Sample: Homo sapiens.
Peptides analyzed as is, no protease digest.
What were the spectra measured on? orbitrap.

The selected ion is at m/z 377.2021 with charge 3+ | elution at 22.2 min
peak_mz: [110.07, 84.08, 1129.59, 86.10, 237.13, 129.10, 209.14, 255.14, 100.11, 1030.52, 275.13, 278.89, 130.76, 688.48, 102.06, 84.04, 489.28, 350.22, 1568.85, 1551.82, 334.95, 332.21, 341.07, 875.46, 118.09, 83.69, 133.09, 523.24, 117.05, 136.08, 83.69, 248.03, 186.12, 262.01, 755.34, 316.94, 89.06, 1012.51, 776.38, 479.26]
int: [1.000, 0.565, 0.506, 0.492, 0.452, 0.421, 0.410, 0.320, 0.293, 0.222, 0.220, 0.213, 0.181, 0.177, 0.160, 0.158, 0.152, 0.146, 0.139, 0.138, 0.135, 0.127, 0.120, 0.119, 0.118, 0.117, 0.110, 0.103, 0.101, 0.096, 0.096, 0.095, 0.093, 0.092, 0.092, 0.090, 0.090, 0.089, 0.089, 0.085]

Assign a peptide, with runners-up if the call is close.
1. HVIEKMHHV	very high

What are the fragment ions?
E-H2O immonium: 84.04
K-NH3 immonium: 84.08
L/I immonium: 86.10
E immonium: 102.06
H immonium: 110.07
y1: 118.09
a2: 209.14
b2: 237.13
y2: 255.14
internal HH: 275.13
b3-H2O: 332.21
b3: 350.22
b4: 479.26
y4: 523.24
b7: 875.46
b8: 1012.51
precursor: 1129.59

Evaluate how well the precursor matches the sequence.
Calc. m/z 377.2027, error -1.6 ppm.

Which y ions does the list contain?
y1, y2 and y4.